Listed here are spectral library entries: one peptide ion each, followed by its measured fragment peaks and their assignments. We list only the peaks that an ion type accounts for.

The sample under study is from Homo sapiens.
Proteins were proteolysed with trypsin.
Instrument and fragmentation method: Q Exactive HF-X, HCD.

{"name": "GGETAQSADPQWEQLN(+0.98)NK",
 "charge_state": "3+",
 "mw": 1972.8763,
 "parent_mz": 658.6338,
 "mz": [101.071, 102.055, 115.050, 129.102, 130.086, 131.081, 147.113, 159.091, 216.096, 244.093, 261.155, 274.101, 345.140, 376.182, 398.165, 416.175, 489.264, 544.230, 579.281, 600.294, 617.319, 746.366, 932.444, 1043.463, 1060.492],
 "y": [195, 132, 70, 451, 160, 118, 225, 1000, 73, 105, 284, 113, 105, 187, 111, 88, 180, 101, 207, 78, 121, 264, 439, 92, 86],
 "ann": ["immonium Q", "immonium E", "b2", "y1-H2O", "y1-NH3", "y2²⁺", "y1", "immonium W", "a3", "b3", "y2", "internal-SAD", "b4", "y3", "b5-H2O", "b5", "y4", "b6", "y9²⁺", "y5-NH3", "y5", "y6", "y7", "y8-NH3", "y8"]}
Assignment confidence: 0.95